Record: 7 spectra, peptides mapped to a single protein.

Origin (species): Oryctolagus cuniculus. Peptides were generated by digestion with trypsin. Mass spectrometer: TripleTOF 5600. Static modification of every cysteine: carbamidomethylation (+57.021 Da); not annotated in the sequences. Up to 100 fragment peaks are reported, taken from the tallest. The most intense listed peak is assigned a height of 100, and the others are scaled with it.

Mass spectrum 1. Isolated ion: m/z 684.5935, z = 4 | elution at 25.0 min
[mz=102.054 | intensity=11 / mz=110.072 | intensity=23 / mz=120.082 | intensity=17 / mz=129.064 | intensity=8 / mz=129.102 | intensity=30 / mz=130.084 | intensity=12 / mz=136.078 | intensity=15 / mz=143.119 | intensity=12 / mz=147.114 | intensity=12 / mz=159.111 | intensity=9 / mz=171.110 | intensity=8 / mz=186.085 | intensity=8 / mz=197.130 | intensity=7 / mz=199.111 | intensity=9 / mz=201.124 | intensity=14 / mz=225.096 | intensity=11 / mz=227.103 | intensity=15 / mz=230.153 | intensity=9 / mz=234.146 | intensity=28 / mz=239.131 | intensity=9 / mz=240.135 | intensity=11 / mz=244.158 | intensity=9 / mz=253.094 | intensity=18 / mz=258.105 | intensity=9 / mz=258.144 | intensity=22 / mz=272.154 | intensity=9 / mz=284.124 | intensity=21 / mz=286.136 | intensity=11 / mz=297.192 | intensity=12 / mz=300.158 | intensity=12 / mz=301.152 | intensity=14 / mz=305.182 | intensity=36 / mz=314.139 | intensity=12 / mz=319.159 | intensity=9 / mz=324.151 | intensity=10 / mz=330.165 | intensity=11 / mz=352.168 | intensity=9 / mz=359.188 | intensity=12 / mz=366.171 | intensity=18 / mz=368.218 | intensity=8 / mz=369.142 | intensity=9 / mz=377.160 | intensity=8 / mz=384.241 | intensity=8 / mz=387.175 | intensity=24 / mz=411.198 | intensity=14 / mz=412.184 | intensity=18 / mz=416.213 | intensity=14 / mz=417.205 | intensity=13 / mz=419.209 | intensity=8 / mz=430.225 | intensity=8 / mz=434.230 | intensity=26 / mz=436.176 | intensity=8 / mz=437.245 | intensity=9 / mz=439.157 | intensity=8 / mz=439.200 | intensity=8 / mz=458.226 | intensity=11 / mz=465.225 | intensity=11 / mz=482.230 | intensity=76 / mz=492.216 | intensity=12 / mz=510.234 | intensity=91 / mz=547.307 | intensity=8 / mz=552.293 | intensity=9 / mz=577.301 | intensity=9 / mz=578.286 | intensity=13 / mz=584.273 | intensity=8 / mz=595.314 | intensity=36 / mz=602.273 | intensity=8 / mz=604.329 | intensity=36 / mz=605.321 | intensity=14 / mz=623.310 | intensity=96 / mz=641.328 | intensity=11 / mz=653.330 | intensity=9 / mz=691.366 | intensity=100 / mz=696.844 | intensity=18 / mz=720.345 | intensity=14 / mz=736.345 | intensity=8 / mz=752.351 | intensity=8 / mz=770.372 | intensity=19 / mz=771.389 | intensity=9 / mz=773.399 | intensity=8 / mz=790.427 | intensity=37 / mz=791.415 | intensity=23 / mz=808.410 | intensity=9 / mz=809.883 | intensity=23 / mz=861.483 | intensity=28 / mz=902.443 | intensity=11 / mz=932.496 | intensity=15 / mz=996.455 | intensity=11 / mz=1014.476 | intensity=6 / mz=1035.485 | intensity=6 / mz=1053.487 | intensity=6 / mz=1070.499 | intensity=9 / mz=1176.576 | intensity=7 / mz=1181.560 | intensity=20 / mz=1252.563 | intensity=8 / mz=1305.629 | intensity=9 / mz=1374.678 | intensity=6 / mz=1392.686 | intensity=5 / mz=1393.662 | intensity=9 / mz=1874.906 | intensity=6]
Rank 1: ASVDHIPAKEQESPEGQAAVSGLEASK
Probability correct: 99%
Ions assigned: imm. E 102.054 | imm. H 110.072 | y1-H2O 129.102 | y1-NH3 130.084 | y1 147.114 | internal PE 227.103 | a3 230.153 | y2 234.146 | b3-H2O 240.135 | internal DH 253.094 | b3 258.144 | internal PEG 284.124 | internal PAK 297.192 | internal GLE 300.158 | y3 305.182 | internal ESP 314.139 | internal PEGQ 412.184 | y4-H2O 416.213 | y4-NH3 417.205 | y4 434.230 | b5-H2O 492.216 | b5 510.234 | y5 547.307 | y6 604.329 | b6 623.310 | b12(2+) 653.330 | y7 691.366 | b13(2+) 696.844 | y16-H2O(2+) 771.389 | b8-H2O 773.399 | y8 790.427 | b8 791.415 | b15(2+) 809.883 | y9 861.483 | b17(2+) 902.443 | y10 932.496 | b20-NH3(2+) 1014.476 | b12 1305.629 | b13-H2O 1374.678 | b13 1392.686 | b18 1874.906

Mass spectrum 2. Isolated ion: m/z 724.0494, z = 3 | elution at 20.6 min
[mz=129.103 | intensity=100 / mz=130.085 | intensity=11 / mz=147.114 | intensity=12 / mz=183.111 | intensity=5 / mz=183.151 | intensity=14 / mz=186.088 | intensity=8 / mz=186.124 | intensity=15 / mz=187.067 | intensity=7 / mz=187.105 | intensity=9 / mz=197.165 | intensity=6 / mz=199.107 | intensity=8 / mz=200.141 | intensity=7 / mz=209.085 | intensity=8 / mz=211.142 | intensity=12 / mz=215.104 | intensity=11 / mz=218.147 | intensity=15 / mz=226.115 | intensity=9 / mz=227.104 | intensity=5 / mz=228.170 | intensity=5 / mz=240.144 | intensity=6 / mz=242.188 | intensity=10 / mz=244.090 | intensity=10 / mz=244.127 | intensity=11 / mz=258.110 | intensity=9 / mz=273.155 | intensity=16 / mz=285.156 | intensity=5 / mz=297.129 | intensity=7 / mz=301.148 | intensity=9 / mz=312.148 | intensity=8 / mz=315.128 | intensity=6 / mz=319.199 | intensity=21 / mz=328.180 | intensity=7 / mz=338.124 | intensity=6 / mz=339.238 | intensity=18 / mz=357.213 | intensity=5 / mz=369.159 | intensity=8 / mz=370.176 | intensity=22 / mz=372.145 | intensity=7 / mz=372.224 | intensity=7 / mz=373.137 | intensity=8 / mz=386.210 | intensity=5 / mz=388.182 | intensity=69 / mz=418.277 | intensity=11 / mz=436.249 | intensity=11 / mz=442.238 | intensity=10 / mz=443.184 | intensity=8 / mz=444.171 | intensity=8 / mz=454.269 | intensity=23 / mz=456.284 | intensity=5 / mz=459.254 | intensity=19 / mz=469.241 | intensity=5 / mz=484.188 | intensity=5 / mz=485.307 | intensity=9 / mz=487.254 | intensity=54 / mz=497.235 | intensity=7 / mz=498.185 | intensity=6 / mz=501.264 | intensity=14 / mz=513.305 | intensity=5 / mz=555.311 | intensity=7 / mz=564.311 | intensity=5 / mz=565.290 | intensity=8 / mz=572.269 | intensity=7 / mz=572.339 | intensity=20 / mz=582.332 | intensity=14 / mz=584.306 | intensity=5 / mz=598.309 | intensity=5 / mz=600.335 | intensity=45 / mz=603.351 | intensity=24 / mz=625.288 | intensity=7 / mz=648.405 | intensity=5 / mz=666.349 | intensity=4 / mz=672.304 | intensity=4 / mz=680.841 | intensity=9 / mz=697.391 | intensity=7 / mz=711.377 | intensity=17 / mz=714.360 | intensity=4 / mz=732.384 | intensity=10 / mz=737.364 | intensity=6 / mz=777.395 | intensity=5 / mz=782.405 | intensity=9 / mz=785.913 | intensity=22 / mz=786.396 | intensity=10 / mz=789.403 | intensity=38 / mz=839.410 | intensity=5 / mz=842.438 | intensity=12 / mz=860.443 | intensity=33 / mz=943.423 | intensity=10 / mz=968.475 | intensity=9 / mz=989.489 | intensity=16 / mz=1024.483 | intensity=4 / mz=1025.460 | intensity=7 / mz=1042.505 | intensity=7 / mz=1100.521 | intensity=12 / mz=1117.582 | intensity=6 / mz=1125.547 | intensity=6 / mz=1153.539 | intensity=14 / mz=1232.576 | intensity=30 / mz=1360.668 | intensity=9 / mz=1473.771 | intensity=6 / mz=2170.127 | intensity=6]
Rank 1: SGKDVIPLKDQEAGEGQVTAK
Probability correct: 99%
Ions assigned: y1-H2O 129.103 | y1-NH3 130.085 | y1 147.114 | internal GQ 186.088 | internal GK 186.124 | y2-H2O 200.141 | internal DV 215.104 | y2 218.147 | internal LK 242.188 | internal DQ 244.090 | b5(2+) 244.127 | internal QE 258.110 | b3 273.155 | internal GQV 285.156 | internal GKD 301.148 | internal EGQ 315.128 | y3 319.199 | internal PLK 339.238 | internal LKD 357.213 | b4-H2O 370.176 | internal DQE 373.137 | y8-H2O(2+) 386.210 | b4 388.182 | internal DQEA 444.171 | internal PLKD 454.269 | internal KDVI 456.284 | a5 459.254 | b5-H2O 469.241 | b5 487.254 | a6 572.339 | b6-H2O 582.332 | b6 600.335 | y6 603.351 | y13(2+) 680.841 | b7 697.391 | b14-NH3(2+) 711.377 | y7 732.384 | y15-NH3(2+) 777.395 | y15(2+) 785.913 | y8 789.403 | y16(2+) 842.438 | y9 860.443 | b19-NH3(2+) 968.475 | y10 989.489 | y11-NH3 1100.521 | y12 1232.576 | y13 1360.668 | y14 1473.771 | parent 2170.127

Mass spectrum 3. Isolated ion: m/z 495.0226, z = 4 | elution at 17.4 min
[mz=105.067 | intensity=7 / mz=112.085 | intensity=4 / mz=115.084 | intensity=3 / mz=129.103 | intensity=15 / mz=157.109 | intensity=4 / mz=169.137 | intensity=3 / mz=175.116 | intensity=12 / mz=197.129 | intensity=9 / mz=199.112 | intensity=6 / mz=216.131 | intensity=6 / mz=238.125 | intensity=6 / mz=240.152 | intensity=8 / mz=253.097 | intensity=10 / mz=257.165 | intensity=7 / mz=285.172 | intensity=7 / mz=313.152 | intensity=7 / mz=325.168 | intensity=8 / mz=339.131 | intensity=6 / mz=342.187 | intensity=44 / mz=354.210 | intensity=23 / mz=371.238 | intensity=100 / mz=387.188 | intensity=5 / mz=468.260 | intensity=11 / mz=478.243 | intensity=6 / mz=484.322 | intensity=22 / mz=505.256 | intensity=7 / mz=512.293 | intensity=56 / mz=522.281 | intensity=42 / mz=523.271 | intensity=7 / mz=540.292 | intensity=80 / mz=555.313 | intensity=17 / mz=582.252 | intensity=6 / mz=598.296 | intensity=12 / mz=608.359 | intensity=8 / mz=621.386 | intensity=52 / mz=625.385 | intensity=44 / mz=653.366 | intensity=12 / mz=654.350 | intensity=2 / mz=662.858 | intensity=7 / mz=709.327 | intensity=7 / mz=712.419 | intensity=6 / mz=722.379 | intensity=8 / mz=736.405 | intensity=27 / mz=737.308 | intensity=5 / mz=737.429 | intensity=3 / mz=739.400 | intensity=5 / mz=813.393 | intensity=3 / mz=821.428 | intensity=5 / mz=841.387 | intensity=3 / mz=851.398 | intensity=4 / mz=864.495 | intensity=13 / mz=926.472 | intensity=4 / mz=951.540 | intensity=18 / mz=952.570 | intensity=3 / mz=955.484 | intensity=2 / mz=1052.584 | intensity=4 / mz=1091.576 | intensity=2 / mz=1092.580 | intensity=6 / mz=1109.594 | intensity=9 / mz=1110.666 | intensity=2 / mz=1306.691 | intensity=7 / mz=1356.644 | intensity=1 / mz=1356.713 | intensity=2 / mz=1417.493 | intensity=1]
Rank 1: RQGPTISQGTSKDHIPVR
Probability correct: 99%
Ions assigned: imm. R-NH3 112.085 | y1-H2O 157.109 | y1 175.116 | internal PV 197.129 | y2-NH3 257.165 | b2 285.172 | b3 342.187 | y3-NH3 354.210 | y3 371.238 | y4 484.322 | b10-NH3(2+) 505.256 | a5 512.293 | b5-H2O 522.281 | b5-NH3 523.271 | b5 540.292 | y10(2+) 555.313 | y5 621.386 | b6 653.366 | y12-NH3(2+) 654.350 | y12(2+) 662.858 | y6 736.405 | y7 864.495 | y8 951.540 | y9 1052.584 | y10-H2O 1091.576 | y10-NH3 1092.580 | y10 1109.594 | y12-H2O 1306.691 | b13 1356.713

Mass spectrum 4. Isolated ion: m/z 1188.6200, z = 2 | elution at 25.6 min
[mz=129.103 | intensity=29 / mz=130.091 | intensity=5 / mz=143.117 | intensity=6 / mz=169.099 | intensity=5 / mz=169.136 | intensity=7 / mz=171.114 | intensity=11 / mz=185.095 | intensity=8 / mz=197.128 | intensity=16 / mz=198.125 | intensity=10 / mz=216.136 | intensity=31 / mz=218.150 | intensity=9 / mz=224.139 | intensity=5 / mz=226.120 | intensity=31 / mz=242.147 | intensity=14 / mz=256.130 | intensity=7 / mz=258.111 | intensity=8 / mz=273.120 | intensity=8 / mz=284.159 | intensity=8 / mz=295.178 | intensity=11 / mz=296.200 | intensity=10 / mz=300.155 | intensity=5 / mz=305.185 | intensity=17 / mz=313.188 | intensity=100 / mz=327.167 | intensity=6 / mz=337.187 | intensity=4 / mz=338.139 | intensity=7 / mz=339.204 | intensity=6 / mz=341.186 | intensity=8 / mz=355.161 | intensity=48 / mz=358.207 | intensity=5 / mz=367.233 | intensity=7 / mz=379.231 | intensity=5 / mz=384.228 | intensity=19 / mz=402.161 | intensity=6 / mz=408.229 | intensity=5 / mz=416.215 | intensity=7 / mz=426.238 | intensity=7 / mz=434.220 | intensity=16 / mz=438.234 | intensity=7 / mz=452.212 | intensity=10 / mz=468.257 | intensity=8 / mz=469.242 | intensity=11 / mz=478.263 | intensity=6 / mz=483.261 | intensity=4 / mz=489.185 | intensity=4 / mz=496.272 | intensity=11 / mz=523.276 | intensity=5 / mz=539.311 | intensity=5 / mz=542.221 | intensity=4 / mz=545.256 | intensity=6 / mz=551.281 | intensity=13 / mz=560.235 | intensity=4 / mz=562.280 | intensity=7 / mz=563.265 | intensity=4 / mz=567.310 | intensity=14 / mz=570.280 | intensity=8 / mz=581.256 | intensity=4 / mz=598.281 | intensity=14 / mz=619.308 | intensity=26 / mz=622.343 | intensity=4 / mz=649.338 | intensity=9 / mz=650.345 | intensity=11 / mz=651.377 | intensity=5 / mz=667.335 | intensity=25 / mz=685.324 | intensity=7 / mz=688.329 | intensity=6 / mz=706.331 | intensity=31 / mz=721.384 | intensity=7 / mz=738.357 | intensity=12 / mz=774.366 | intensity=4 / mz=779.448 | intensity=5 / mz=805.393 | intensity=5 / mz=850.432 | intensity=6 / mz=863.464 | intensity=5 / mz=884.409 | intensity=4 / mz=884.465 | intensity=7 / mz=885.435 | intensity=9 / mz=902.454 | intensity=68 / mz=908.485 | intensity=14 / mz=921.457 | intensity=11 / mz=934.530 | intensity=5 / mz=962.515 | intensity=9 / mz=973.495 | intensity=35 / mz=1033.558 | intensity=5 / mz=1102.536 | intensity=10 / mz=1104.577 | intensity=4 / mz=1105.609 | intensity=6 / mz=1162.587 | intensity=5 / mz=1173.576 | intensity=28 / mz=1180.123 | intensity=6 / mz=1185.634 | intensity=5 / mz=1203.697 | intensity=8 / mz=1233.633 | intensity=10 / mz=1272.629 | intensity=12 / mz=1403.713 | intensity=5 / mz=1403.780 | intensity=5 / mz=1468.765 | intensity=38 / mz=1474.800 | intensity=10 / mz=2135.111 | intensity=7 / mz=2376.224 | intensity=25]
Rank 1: GLAPSKPQEPVVAEAPVSGQESAK
Probability correct: 99%
Ions assigned: y1-H2O 129.103 | a2 143.117 | b2 171.114 | y2 218.150 | b3-H2O 224.139 | b3 242.147 | internal APS 256.130 | internal SGQ 273.120 | internal PVS 284.159 | internal PSK-H2O 295.178 | internal PVV 296.200 | internal VAE 300.155 | y3 305.185 | internal PSK 313.188 | b4 339.204 | internal PQE 355.161 | internal PVVA 367.233 | internal SGQE 402.161 | b5-H2O 408.229 | y4-H2O 416.215 | b5 426.238 | y4 434.220 | internal PQEP 452.212 | internal PVSGQ 469.242 | y5-NH3 545.256 | internal PQEPV 551.281 | y5 562.280 | internal PVVAEA 567.310 | internal PVSGQE 598.281 | y6 619.308 | b7 651.377 | y7-H2O 688.329 | y7 706.331 | b8 779.448 | y8 805.393 | y9-NH3 885.435 | y9 902.454 | b9 908.485 | y10 973.495 | y11 1102.536 | y12 1173.576 | parent-NH3(2+) 1180.123 | b12 1203.697 | y13 1272.629 | b14 1403.780 | y15 1468.765 | b15 1474.800 | y21 2135.111

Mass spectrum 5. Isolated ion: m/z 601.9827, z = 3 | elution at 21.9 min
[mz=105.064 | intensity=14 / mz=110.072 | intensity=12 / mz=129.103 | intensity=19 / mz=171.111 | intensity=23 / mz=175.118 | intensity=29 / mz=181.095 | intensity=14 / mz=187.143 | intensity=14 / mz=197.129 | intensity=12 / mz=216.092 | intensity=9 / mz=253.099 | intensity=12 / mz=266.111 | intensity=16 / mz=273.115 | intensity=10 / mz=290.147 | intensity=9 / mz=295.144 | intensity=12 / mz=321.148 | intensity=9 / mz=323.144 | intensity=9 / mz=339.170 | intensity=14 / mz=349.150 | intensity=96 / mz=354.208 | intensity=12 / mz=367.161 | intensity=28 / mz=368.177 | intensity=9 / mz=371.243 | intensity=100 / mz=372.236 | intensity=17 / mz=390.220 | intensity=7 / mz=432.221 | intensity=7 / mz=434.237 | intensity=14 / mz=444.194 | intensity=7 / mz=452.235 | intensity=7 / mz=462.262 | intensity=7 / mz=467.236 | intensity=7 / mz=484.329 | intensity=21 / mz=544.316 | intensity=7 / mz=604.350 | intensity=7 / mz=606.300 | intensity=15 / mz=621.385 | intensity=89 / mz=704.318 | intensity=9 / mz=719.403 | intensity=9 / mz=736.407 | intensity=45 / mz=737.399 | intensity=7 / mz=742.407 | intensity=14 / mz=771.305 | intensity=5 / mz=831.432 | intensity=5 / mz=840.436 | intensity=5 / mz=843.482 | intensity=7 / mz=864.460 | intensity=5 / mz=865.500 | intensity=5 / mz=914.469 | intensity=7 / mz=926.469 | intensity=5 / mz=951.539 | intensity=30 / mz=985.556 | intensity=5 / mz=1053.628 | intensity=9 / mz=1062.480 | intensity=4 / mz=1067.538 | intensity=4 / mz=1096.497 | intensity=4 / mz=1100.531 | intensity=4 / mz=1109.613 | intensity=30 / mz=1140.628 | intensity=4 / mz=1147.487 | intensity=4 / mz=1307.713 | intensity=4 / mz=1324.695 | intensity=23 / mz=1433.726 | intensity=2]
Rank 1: [Gln->pyro-Glu]-QGPTISQGTSKDHIPVR
Probability correct: 99%
Ions assigned: imm. H 110.072 | y1 175.118 | internal PV 197.129 | b3 266.111 | a4 339.170 | b4-H2O 349.150 | y3-NH3 354.208 | b4 367.161 | y3 371.243 | y4 484.329 | y5-NH3 604.350 | y5 621.385 | y13(2+) 719.403 | y6 736.407 | y8 951.539 | y10 1109.613 | y12 1324.695 | b14 1433.726

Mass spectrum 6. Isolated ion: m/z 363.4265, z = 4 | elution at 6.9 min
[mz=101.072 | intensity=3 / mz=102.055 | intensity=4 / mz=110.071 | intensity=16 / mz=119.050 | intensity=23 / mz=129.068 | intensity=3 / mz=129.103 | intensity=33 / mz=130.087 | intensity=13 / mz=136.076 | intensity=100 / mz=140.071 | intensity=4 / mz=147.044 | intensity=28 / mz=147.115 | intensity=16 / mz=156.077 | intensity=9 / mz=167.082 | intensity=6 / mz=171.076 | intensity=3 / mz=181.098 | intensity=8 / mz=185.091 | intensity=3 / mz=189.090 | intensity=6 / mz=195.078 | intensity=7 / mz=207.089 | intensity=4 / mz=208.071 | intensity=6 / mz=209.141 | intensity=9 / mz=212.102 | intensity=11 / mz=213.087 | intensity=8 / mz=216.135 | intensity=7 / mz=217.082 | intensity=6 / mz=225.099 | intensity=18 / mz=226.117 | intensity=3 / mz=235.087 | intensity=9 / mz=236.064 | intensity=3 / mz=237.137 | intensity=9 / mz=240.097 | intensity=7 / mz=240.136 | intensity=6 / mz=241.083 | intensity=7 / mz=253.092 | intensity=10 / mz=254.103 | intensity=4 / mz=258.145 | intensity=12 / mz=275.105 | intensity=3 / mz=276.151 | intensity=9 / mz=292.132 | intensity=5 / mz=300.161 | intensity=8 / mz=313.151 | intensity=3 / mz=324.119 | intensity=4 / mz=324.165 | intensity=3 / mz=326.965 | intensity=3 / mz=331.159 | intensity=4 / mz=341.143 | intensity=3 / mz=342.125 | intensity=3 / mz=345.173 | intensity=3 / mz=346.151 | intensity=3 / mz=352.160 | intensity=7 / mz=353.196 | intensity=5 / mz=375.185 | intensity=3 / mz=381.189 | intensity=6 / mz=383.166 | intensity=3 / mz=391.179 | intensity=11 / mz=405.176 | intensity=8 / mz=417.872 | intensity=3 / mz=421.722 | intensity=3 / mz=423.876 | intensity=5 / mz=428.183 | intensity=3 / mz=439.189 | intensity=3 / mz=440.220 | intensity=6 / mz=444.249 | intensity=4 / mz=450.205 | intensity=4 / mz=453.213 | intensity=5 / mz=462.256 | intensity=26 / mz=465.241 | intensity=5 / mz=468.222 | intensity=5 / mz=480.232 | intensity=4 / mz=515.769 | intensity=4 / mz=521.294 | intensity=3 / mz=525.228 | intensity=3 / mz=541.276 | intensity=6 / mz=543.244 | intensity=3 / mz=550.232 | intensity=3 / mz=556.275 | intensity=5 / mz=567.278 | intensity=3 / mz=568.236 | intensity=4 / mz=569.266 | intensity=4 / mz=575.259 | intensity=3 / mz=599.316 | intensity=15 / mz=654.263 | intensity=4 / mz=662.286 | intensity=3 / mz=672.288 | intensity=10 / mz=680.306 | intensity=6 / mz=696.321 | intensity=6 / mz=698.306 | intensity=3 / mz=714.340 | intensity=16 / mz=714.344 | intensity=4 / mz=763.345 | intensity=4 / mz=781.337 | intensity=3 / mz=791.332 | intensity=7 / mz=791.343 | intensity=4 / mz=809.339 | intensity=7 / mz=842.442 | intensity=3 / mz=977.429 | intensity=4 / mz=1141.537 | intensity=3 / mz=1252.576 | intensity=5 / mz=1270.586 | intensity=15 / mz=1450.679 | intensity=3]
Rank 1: YQETSKDHVSEK
Probability correct: 99%
Ions assigned: imm. Q 101.072 | imm. E 102.055 | imm. H 110.071 | y1-H2O 129.103 | y1-NH3 130.087 | imm. Y 136.076 | y1 147.115 | y2-H2O 258.145 | b2-NH3 275.105 | y2 276.151 | b2 292.132 | y5(2+) 300.161 | internal HVS 324.165 | y3-H2O 345.173 | internal DHV 352.160 | internal KDH 381.189 | y7(2+) 421.722 | y4-H2O 444.249 | internal HVSE 453.213 | y4 462.256 | y8(2+) 465.241 | internal SKDH 468.222 | y9(2+) 515.769 | y5 599.316 | y6-H2O 696.321 | y6 714.340 | y7 842.442 | y10-H2O 1141.537 | y11-NH3 1270.586 | parent 1450.679

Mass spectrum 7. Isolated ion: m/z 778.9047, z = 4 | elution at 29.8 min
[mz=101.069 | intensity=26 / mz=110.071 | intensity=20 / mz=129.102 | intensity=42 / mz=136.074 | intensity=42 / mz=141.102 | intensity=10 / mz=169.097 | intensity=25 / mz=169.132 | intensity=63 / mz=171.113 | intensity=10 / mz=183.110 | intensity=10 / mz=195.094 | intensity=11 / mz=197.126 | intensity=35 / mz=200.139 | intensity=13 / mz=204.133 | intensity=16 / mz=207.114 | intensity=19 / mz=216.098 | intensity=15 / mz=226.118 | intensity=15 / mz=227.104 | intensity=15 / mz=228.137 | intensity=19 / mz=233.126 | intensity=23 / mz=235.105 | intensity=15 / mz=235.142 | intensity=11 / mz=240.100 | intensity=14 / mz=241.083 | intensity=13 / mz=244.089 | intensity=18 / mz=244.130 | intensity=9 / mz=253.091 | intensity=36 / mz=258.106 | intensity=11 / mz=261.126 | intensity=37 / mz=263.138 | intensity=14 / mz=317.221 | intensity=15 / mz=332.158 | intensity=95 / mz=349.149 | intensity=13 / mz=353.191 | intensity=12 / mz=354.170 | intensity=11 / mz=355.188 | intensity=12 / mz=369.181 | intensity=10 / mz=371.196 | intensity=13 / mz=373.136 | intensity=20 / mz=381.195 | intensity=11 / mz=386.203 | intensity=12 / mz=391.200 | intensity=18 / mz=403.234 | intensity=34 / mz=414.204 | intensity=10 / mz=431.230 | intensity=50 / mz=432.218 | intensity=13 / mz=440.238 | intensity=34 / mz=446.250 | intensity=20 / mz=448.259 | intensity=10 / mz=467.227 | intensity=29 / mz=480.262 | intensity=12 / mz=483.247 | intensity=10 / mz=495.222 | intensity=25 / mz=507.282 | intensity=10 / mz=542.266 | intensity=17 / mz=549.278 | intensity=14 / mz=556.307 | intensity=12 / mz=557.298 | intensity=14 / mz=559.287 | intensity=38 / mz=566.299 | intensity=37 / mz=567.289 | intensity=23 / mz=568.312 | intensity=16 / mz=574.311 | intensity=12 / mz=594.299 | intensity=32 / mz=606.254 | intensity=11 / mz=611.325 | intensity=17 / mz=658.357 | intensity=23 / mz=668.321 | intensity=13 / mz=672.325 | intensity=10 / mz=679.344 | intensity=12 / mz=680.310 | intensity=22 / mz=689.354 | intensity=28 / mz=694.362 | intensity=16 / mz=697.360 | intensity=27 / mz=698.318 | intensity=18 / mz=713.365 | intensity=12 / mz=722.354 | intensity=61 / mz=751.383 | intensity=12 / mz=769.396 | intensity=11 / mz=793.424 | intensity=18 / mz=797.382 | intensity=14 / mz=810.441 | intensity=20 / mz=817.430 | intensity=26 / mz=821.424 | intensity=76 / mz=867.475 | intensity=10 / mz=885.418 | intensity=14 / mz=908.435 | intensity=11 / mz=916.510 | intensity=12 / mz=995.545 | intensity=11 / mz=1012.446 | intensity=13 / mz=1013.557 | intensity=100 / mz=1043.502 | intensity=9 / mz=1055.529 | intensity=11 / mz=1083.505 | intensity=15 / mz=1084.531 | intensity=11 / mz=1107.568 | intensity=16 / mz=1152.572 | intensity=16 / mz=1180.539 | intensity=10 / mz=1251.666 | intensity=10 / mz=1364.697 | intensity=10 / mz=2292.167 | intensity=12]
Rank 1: YPAYVQVPVASQETSKDHVPVKDQELGK
Probability correct: 99%
Ions assigned: imm. Q 101.069 | imm. H 110.071 | y1-H2O 129.102 | imm. Y 136.074 | y2 204.133 | a2 233.126 | b2 261.126 | y3 317.221 | b3 332.158 | internal DQE 373.136 | internal VASQ 386.203 | internal PAYV 431.230 | a4 467.227 | b4 495.222 | y9(2+) 507.282 | y5-H2O 556.307 | y5-NH3 557.298 | internal PAYVQ 559.287 | y5 574.311 | b5 594.299 | internal PAYVQV 658.357 | y6-NH3 672.325 | y6 689.354 | b6 722.354 | a7 793.424 | y7 817.430 | b7 821.424 | y8 916.510 | y9-H2O 995.545 | y9 1013.557 | y23-NH3(2+) 1251.666 | y12 1364.697 | y21 2292.167

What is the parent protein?
Uncharacterized protein (U3KPB9).

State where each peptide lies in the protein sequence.
RQGPTISQGTSKDHIPVR (300-317), QGPTISQGTSKDHIPVR (301-317), SGKDVIPLKDQEAGEGQVTAK (570-590), YQETSKDHVSEK (591-602), ASVDHIPAKEQESPEGQAAVSGLEASK (618-644), YPAYVQVPVASQETSKDHVPVKDQELGK (797-824), GLAPSKPQEPVVAEAPVSGQESAK (909-932).

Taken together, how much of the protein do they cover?
The peptides include 130 of the 1122 residues of the protein (12%).